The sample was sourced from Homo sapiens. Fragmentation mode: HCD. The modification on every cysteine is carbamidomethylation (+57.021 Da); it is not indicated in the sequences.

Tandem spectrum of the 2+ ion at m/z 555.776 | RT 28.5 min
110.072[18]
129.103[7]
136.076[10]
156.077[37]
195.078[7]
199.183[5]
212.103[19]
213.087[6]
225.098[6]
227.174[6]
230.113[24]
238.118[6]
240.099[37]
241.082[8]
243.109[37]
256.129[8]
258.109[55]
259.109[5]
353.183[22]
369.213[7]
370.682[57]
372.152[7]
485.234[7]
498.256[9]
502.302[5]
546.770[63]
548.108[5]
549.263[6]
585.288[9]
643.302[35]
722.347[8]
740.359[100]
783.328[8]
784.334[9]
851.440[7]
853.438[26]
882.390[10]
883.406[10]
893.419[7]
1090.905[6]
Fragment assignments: 156.08: y1+, 243.11: y2+, 372.15: y3+, 485.23: y4+, 643.30: y6+, 740.36: y7+, 370.68: y7++, 853.44: y8+, 258.11: b2+, 225.10: y2-H2O+, 722.35: y7-H2O+, 240.10: b2-H2O+, 241.08: b2-NH3+, 353.18: b3-H2O+, 230.11: a2+, 546.77: prec-H2O++, 238.12: PSA-H2O internal, 256.13: PSA internal, 369.21: LPSA internal, 498.26: PSALE internal, 585.29: PSALES internal, 110.07: imm(H)
Peptide: QELPSALESH 99%
Molecular formula: C47H75N13O18
Source protein: Zinc finger protein 24 (ZNF24, P17028)
Residues: 204-213
Organism: Homo sapiens
Neutral mass: 1109.537 Da